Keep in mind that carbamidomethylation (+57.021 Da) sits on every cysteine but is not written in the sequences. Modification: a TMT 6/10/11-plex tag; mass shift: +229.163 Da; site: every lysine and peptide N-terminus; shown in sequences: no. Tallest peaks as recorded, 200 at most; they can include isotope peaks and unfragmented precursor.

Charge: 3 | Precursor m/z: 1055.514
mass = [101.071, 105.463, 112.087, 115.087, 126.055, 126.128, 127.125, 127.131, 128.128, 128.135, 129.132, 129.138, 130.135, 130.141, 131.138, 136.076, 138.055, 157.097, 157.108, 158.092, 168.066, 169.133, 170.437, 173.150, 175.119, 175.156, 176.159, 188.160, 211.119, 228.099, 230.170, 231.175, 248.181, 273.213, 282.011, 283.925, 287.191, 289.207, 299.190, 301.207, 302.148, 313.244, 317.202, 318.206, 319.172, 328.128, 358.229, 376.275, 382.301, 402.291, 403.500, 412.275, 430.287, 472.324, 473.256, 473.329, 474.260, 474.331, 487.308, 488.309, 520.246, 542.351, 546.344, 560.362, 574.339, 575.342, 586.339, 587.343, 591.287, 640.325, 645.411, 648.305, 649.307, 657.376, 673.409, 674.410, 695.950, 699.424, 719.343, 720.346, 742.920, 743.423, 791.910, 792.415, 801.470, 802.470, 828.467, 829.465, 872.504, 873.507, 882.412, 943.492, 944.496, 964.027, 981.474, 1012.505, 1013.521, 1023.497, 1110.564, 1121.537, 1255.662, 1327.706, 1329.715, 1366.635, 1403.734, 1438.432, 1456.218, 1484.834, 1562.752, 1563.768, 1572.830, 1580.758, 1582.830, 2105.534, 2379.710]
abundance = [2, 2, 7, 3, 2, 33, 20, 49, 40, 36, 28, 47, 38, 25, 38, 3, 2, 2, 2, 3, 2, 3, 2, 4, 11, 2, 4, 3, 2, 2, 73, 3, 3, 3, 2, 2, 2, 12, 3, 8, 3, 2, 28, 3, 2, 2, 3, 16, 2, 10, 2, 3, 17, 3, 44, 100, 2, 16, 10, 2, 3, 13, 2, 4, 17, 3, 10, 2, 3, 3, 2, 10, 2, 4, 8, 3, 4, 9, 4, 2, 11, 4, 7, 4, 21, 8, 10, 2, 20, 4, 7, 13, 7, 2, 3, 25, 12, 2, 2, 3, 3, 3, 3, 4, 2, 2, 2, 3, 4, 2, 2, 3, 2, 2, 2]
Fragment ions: no ion series assigned
Call: no confident match
Neutral mass: 3163.520 Da

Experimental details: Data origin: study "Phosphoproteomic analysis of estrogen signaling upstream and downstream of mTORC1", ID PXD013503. organism=Homo sapiens. Experimental condition: strain: MCF-7; material: cells; mixed conditions: estrogen; estrogen plus rapamycin. The measurements were made on Q Exactive.